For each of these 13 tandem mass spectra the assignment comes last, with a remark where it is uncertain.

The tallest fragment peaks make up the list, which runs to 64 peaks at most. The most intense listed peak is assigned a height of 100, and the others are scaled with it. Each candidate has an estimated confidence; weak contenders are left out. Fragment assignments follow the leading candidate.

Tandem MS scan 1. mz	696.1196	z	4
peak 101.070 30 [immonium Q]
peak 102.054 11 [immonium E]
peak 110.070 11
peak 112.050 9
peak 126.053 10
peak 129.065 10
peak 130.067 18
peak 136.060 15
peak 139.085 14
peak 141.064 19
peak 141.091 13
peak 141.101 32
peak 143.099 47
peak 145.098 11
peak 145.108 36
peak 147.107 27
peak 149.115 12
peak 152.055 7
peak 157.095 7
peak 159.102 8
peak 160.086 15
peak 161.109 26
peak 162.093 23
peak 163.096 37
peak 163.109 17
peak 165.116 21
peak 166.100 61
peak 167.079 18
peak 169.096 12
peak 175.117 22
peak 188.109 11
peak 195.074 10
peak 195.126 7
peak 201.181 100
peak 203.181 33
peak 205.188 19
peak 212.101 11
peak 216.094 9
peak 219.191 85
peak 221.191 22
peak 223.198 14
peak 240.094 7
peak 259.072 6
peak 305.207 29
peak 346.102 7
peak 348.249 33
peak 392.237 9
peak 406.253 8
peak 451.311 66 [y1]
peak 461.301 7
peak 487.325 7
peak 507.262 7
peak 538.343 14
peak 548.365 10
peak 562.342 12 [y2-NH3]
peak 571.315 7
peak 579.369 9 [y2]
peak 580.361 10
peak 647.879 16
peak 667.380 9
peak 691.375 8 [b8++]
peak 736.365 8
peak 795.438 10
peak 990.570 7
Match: [iTRAQ8plex]-K[iTRAQ8plex]SGADGQEQLS[Phospho]PTSQQK[iTRAQ8plex] (confidence 35%) / [iTRAQ8plex]-K[iTRAQ8plex]SGADGQEQLSPTS[Phospho]QQK[iTRAQ8plex] (confidence 10%) / [iTRAQ8plex]-K[iTRAQ8plex]SGADGQEQLSPT[Phospho]SQQK[iTRAQ8plex] (confidence 10%)
Neutral mass: 2780.449 Da

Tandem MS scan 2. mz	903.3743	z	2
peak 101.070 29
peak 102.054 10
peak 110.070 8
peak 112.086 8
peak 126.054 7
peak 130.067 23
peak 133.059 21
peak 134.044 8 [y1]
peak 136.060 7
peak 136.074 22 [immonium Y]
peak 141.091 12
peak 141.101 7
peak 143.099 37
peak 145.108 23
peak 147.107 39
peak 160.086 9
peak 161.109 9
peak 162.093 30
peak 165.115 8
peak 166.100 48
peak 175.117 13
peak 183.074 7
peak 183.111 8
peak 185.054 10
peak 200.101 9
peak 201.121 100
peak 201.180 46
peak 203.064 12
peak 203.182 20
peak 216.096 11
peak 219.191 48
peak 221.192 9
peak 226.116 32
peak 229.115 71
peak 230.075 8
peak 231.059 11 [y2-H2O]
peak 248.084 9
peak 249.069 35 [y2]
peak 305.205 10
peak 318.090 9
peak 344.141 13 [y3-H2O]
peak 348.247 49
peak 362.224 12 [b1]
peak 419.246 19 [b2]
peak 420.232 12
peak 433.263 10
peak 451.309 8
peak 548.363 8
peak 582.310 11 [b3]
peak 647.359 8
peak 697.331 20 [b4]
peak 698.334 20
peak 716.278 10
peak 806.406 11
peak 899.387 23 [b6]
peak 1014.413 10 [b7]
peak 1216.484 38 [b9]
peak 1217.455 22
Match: [iTRAQ8plex]-GGYDSDDSDIDLDD (confidence 90%)
Explained intensity: 19% | Bonds covered: 9 of 13 | From protein: Phosducin-like protein 3 (PhLP3, Q9VGV8) | Location: 203-216 | Neutral mass: 1804.734 Da | Order not shown by the fragments: S5-D6, S8-D9, I10-L12

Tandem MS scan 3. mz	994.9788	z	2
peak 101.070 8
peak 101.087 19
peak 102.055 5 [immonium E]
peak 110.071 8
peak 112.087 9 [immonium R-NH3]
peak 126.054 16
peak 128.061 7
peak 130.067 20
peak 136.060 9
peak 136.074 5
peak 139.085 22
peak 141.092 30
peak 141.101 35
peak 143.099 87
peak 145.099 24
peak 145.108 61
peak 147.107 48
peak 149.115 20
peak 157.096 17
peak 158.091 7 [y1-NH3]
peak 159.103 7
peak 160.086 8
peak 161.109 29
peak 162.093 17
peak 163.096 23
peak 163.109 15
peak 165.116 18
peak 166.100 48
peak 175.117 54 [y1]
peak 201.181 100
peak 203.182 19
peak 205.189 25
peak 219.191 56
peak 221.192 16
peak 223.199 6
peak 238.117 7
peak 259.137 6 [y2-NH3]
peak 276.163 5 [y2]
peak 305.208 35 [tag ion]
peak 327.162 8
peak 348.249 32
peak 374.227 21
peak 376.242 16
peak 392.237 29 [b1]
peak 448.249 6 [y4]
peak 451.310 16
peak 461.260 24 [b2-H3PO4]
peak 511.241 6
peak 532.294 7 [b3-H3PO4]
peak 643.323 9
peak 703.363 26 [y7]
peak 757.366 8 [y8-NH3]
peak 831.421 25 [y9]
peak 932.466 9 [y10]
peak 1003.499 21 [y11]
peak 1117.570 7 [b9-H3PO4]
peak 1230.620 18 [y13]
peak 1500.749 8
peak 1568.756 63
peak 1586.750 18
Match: [iTRAQ8plex]-SS[Phospho]AENLATGAPSAATTR (confidence 70%) / [iTRAQ8plex]-S[Phospho]SAENLATGAPSAATTR (confidence 30%)
Neutral mass: 1987.943 Da

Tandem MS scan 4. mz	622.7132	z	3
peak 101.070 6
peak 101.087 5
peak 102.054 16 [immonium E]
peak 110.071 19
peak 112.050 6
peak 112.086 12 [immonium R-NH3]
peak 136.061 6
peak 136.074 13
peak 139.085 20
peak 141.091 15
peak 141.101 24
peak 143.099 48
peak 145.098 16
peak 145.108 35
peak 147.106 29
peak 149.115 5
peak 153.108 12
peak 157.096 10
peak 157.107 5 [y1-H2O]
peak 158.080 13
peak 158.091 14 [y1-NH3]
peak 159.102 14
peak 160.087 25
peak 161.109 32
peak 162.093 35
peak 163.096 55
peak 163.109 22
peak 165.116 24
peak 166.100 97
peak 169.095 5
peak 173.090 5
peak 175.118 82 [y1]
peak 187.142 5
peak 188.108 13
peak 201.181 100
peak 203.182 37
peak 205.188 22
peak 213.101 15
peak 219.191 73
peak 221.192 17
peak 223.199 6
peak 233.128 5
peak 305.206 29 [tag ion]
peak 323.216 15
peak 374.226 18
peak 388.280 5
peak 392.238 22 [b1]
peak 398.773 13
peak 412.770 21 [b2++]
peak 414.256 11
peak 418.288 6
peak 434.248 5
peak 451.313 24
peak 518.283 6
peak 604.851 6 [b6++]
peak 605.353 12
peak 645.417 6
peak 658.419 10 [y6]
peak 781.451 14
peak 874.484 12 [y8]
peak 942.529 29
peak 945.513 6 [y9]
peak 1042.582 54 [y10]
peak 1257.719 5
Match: [iTRAQ8plex]-SK[iTRAQ8plex]PASELVTAVR (confidence 90%)
Explained intensity: 21% | Bonds covered: 6 of 11 | Neutral mass: 1865.118 Da | Order not shown by the fragments: S5-E6, L7-V11

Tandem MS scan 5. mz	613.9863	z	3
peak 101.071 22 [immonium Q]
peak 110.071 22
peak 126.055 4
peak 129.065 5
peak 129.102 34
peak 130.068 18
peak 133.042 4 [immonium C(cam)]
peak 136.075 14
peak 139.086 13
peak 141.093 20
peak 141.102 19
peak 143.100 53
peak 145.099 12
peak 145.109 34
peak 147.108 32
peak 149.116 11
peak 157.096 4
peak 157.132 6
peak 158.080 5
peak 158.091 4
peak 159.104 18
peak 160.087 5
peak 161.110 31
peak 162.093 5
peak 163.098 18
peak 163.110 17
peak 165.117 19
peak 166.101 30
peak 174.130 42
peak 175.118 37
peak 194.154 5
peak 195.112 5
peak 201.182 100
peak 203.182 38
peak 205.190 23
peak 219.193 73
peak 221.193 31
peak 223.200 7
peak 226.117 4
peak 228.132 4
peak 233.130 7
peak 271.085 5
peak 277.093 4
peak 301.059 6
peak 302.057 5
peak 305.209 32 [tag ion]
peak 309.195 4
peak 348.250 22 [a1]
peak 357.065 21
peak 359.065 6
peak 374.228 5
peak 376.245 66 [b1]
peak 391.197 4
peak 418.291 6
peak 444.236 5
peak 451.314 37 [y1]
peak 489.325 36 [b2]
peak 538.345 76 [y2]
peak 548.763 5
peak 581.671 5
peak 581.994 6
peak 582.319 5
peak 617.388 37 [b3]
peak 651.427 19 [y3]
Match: [iTRAQ8plex]-ALQSS[Phospho]C[Carbamidomethyl]SAISK[iTRAQ8plex] (confidence 45%) / [iTRAQ8plex]-ALQS[Phospho]SC[Carbamidomethyl]SAISK[iTRAQ8plex] (confidence 40%) / [iTRAQ8plex]-ALQSSC[Carbamidomethyl]S[Phospho]AISK[iTRAQ8plex] (confidence 15%)
Neutral mass: 1838.937 Da

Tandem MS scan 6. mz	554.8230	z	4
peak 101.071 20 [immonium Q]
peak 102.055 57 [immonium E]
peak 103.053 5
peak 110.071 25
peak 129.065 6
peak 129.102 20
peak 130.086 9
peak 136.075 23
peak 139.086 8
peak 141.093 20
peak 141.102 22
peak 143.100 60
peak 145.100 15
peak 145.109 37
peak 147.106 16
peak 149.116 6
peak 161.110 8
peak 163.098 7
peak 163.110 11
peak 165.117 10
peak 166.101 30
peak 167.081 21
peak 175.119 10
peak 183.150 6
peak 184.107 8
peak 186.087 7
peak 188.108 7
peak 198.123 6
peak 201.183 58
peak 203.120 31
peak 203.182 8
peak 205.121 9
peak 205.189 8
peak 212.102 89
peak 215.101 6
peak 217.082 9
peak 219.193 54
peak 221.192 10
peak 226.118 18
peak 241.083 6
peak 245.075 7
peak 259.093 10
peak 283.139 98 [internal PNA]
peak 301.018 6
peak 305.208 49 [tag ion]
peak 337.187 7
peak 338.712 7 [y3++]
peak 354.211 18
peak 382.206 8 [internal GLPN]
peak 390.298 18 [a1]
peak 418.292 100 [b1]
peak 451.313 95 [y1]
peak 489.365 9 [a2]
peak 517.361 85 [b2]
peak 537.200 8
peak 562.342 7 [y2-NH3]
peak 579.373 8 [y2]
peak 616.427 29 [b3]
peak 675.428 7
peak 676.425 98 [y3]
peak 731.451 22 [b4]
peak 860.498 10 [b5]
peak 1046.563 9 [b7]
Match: [iTRAQ8plex]-IVVDEEGLPNAVPQK[iTRAQ8plex] (confidence 99%)
Explained intensity: 49% | Bonds covered: 9 of 14 | Neutral mass: 2215.263 Da | Order not shown by the fragments: E6-G7, L8-V12

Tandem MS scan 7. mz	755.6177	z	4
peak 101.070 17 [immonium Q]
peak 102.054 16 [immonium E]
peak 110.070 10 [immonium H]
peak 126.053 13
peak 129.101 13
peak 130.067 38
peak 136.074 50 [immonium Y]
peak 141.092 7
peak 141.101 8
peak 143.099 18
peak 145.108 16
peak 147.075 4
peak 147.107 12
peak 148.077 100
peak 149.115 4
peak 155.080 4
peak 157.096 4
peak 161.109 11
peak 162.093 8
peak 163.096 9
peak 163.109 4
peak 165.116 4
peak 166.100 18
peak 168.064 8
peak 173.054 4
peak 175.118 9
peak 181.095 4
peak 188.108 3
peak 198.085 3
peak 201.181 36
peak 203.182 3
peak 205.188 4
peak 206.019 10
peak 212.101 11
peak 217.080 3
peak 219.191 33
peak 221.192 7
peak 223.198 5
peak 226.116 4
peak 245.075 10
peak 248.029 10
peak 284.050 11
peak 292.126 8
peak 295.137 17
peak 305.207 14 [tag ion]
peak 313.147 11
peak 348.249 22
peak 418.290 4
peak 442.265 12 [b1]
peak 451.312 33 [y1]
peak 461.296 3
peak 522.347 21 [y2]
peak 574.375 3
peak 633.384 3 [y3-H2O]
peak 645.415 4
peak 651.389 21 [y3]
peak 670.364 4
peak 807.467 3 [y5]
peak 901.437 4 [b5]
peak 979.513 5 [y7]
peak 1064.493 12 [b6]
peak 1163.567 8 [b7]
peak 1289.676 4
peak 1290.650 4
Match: [iTRAQ8plex]-HIDC[Carbamidomethyl]AYVYQNEDEVGDGVEAK[iTRAQ8plex] (confidence 90%)
Explained intensity: 29% | Bonds covered: 9 of 20 | From protein: Aldo-keto reductase 1B (Ar1, M9PF61) | Location: 77-97 | Neutral mass: 3018.442 Da | Order not shown by the fragments: I2-A5, Y8-V14, G15-D16, G17-V18

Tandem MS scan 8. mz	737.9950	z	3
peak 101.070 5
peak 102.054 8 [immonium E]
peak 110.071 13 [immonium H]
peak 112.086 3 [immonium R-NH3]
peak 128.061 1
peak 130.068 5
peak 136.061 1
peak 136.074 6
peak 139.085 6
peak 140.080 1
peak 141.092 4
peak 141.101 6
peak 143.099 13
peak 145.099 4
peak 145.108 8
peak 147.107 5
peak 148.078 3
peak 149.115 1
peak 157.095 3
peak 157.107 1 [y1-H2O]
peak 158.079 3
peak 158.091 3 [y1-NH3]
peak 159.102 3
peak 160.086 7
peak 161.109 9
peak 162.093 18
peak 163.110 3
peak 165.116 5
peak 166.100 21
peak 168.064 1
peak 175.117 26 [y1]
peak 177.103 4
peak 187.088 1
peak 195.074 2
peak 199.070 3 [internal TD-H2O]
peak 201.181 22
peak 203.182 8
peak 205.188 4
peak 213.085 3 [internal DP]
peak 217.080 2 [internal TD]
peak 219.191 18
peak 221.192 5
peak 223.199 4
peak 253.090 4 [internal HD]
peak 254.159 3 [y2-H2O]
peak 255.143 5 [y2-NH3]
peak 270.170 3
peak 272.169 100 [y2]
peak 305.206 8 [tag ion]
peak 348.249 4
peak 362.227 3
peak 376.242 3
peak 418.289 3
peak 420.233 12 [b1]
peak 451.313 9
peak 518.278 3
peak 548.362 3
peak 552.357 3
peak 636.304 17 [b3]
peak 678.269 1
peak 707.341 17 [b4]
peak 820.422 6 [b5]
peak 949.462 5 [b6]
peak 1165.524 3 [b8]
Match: [iTRAQ8plex]-DTDAIETDIS[Phospho]NEHDPR (confidence 65%) / [iTRAQ8plex]-DTDAIET[Phospho]DISNEHDPR (confidence 25%)
From protein: IP12247p (CT41369, Q9VX70) | Location: 54-69 | Neutral mass: 2210.963 Da

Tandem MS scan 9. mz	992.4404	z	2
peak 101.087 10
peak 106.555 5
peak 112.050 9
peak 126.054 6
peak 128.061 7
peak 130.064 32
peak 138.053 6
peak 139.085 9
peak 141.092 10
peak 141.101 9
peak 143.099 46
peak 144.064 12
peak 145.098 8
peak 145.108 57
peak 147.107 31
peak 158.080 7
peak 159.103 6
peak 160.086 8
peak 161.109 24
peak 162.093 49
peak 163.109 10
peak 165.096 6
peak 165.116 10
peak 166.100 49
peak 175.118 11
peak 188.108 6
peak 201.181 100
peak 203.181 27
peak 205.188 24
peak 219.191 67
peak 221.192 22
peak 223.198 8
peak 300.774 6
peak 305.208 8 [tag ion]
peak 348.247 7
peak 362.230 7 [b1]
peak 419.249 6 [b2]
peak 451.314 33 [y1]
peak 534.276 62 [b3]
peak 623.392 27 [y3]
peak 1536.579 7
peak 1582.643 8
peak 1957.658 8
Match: [iTRAQ8plex]-GGDWS[Phospho]DDEDTAK[iTRAQ8plex] (confidence 90%)
Explained intensity: 17% | Bonds covered: 5 of 11 | Neutral mass: 1982.866 Da | Order not shown by the fragments: W4-D9, T10-A11

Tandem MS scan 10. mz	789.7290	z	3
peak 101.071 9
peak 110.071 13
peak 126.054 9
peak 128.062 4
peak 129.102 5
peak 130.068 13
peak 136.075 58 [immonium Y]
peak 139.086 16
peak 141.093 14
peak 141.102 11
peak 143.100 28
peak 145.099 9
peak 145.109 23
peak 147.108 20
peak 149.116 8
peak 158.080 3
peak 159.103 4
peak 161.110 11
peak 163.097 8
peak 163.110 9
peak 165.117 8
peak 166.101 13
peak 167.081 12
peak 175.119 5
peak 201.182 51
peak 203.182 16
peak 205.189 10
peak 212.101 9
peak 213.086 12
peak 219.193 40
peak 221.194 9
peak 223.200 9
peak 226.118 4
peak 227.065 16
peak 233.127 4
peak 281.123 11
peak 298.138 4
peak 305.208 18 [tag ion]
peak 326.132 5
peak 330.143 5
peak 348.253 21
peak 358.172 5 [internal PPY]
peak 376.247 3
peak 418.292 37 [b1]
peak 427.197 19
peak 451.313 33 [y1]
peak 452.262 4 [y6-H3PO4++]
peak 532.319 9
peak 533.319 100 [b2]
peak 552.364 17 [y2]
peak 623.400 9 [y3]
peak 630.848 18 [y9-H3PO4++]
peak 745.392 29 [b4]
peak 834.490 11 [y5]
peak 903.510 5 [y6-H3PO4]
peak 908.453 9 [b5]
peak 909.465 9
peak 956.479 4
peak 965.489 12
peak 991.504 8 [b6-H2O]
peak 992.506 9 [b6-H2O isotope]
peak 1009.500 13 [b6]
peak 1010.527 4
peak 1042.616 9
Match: [iTRAQ8plex]-LDPDYTPPYS[Phospho]PNATK[iTRAQ8plex] (confidence 98%)
Explained intensity: 41% | Bonds covered: 9 of 14 | From protein: Moesin/ezrin/radixin homolog 1 (yrt, Q9VFU8) | Location: 541-555 | Neutral mass: 2366.165 Da | Order not shown by the fragments: P3-D4, P7-S10, P11-N12

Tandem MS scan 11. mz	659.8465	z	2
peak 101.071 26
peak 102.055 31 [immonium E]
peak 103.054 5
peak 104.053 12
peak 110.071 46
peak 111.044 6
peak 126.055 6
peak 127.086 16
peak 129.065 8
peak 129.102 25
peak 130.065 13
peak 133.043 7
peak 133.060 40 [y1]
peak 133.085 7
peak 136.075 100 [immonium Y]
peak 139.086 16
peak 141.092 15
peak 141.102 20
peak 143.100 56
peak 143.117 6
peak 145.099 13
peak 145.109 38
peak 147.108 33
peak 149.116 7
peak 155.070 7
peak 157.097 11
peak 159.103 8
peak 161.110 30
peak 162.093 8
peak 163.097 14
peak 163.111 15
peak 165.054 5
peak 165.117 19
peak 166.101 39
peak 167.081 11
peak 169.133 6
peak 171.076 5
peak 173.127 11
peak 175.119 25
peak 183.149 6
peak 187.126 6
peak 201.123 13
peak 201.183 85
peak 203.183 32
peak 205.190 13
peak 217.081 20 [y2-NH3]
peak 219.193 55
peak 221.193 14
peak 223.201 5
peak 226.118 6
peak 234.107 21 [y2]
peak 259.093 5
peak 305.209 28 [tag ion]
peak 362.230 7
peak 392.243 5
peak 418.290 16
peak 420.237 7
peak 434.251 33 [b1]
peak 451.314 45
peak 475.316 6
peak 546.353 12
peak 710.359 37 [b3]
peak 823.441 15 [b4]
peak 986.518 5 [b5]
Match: [iTRAQ8plex]-EFEIYVTN (confidence 99%)
Explained intensity: 26% | Bonds covered: 6 of 7 | Neutral mass: 1317.678 Da | Order not shown by the fragments: F2-E3

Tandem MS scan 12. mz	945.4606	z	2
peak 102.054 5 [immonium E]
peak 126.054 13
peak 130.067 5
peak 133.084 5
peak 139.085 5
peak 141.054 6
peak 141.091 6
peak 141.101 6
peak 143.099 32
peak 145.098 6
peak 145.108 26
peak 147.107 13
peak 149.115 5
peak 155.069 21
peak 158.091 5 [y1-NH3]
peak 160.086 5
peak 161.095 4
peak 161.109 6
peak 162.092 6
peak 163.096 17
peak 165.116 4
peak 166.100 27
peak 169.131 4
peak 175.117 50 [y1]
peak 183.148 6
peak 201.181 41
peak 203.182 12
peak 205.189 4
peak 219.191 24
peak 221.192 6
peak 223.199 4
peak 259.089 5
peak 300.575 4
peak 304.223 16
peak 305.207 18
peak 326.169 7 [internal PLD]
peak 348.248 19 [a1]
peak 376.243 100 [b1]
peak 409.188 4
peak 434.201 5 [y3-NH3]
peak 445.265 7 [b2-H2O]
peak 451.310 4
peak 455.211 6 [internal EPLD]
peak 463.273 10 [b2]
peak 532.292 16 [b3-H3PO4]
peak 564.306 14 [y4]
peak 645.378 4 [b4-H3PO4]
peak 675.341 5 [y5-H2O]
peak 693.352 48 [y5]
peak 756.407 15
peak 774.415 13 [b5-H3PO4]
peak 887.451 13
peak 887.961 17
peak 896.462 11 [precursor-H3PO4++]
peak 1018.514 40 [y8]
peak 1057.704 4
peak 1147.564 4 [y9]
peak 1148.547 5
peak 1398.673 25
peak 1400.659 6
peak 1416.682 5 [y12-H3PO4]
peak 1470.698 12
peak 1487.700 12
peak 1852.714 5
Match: [iTRAQ8plex]-ASS[Phospho]LEPLDELFER (confidence 95%)
Explained intensity: 44% | Bonds covered: 7 of 12 | Neutral mass: 1888.907 Da | Order not shown by the fragments: S3-L4, P6-D8, L10-E12

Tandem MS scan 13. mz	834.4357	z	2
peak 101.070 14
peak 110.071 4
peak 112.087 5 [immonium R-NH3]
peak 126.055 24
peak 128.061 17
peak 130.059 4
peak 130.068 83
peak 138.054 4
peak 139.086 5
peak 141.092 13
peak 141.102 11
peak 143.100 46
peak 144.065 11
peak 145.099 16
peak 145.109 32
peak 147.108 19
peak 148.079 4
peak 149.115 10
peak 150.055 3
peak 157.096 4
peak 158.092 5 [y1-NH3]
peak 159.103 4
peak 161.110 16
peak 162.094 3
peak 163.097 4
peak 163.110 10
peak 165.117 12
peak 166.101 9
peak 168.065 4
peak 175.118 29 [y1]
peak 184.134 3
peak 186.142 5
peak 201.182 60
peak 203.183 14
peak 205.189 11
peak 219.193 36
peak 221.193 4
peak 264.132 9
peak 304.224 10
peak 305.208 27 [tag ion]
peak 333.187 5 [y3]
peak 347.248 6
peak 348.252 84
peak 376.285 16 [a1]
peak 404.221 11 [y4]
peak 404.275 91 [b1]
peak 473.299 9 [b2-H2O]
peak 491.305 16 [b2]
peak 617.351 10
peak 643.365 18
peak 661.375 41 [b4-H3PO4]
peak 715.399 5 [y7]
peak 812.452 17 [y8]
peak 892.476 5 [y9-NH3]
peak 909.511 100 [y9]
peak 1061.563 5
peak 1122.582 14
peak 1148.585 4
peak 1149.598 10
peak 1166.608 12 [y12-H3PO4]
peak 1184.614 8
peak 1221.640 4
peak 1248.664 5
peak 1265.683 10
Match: [iTRAQ8plex]-VSTS[Phospho]PPPTIAASR (confidence 85%) / [iTRAQ8plex]-VST[Phospho]SPPPTIAASR (confidence 10%)
Explained intensity: 35% | Bonds covered: 8 of 12 | Neutral mass: 1666.857 Da | Order not shown by the fragments: T3-S4, P7-I9, A11-S12

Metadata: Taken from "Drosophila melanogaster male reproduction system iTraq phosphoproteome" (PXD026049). The sample was taken from Drosophila melanogaster. The study asks how Wolbachia (wMel) infection changes the phosphoproteome of the male reproductive system of Drosophila melanogaster, in relation to spermatogenesis. Male reproductive systems from Wolbachia-infected flies and uninfected (Wolbachia-free) flies were compared in three biological replicates each using iTRAQ labelling and phosphopeptide enrichment. The sample: material: male reproductive system (testis, accessory gland, ejaculatory duct, ejaculatory bulb); extract: TiO2 phosphopeptide enrichment; mixed conditions: Wolbachia wMel-infected and uninfected males, 3 replicates each. Proteins were cut into peptides with trypsin. Spectra were acquired by HCD fragmentation; the instrument was Q Exactive HF.